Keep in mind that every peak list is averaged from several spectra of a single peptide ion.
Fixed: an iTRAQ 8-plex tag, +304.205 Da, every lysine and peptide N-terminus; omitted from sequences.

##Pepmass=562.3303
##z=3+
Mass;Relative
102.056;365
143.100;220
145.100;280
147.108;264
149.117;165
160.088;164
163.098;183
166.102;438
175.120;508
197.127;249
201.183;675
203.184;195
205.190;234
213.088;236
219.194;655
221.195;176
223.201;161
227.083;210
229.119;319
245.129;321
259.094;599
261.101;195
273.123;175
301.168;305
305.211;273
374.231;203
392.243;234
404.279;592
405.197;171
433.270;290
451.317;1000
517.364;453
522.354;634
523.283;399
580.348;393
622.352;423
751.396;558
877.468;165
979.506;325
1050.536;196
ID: SMVELDALAK
ID confidence: very high, 99%
Chemical formula: C60[13C]14H129N17[15N]2O22S | Intensity explained: 32% | Bonds covered: 8 of 9 | Organism: Escherichia coli | Stretches of unproven order: L5-D6
Fragment assignments:
  451.317 y1
  522.354 y2
  751.396 b4
  622.352 b3
  523.283 b2
  102.056 imm E
  979.506 b6
  305.211 tag ion
  392.243 b1
  1050.536 b7

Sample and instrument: The sample derives from Escherichia coli. How were the ions fragmented? By HCD.